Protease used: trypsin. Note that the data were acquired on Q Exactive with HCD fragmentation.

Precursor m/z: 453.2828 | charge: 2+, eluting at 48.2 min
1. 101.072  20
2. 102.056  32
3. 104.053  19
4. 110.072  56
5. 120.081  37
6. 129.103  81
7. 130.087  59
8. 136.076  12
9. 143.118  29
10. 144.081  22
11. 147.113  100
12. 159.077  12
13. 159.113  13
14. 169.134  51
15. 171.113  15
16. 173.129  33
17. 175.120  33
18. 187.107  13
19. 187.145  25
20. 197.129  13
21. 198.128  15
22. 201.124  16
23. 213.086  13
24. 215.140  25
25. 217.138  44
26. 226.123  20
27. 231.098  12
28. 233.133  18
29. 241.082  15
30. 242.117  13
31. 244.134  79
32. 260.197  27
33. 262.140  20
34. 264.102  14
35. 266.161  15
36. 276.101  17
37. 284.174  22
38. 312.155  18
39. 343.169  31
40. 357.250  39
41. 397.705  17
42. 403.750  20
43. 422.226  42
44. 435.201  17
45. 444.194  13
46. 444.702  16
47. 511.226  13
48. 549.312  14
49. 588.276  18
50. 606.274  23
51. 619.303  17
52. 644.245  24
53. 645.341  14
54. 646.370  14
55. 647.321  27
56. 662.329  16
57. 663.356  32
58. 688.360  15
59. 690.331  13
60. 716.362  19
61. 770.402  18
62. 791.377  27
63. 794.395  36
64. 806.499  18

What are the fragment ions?
101.072 → imm(Q)
110.072 → imm(H)
129.103 → y1-H2O
130.087 → y1-NH3
143.118 → a2
147.113 → y1
171.113 → b2
260.197 → y2
357.250 → y3
403.750 → y7 2+
549.312 → b5
646.370 → b6
806.499 → y7

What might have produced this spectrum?
VAQHLPLK (almost certain, 98%)

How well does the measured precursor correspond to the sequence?
From the calculated m/z, 453.2820, an error of +1.8 ppm follows.

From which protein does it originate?
Nuclear calmodulin-binding protein (URP, Q9YHD2, Gallus gallus), residues 279 to 286.

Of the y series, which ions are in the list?
y1, y2, y3 and y7.